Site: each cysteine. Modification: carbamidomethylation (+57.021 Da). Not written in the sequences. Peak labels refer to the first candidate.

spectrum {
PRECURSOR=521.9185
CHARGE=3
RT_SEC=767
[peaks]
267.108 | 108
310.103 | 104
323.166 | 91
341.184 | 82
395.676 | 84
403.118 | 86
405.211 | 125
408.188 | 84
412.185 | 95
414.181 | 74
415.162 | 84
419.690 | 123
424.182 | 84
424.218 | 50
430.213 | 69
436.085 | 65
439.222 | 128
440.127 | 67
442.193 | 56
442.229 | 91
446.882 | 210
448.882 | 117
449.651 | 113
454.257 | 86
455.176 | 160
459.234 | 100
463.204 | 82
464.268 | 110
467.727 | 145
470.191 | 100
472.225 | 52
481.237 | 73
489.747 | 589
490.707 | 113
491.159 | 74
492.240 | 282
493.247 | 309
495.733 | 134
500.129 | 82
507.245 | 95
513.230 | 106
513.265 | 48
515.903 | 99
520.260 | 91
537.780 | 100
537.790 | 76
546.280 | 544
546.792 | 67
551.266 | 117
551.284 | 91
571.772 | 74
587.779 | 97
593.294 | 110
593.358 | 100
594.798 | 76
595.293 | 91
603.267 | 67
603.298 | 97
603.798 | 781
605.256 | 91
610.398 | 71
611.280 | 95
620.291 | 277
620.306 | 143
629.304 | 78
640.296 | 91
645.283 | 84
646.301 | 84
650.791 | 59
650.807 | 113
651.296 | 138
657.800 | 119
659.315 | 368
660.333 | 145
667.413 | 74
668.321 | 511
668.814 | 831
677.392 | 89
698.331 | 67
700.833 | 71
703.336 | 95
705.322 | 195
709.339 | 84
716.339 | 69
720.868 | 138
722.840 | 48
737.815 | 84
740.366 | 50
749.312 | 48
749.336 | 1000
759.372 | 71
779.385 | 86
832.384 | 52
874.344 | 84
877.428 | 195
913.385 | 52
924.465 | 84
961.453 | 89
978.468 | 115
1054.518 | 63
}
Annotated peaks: 405.21 (y_3+) | 430.21 (y_7-H2O++) | 439.22 (y_7++) | 455.18 (b_4-H2O+) | 481.24 (y_8-NH3++) | 489.75 (y_8++) | 492.24 (y_4+) | 537.78 (y_9-NH3++) | 546.28 (y_9++) | 571.77 (b_10-NH3++) | 594.80 (y_10-H2O++) | 595.29 (y_10-NH3++) | 603.27 (y_5-NH3+) | 603.80 (y_10++) | 620.31 (y_5+) | 659.32 (y_11-H2O++) | 668.32 (y_11++) | 709.34 (y_12-NH3++) | 749.34 (y_6+) | 877.43 (y_7+) | 961.45 (y_8-NH3+) | 978.47 (y_8+) | 1054.52 (b_9-H2O+)
Interpretation: EVEDLTKEQSETR (prob. 99%)
Modified residues: none; Formula: C63H106N18O28; Theoretical neutral mass: 1562.7424 Da; Precursor mass error: -5.6 ppm; Explained intensity: 41%; Bonds covered: 9 of 12; Source protein: Pericentrin (PCNT, O95613); Neutral mass: 1562.734 Da; Residues whose order the peaks leave open: E1-V2, E11-R13

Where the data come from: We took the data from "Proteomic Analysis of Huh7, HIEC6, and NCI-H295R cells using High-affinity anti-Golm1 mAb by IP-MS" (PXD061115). Taxon: Homo sapiens. Recorded for this sample: strain: HIEC-6; treatment: control IgG pull-down; extract: immunoprecipitation. The sample was digested using trypsin. For these measurements the instrument was Bruker Daltonics timsTOF series.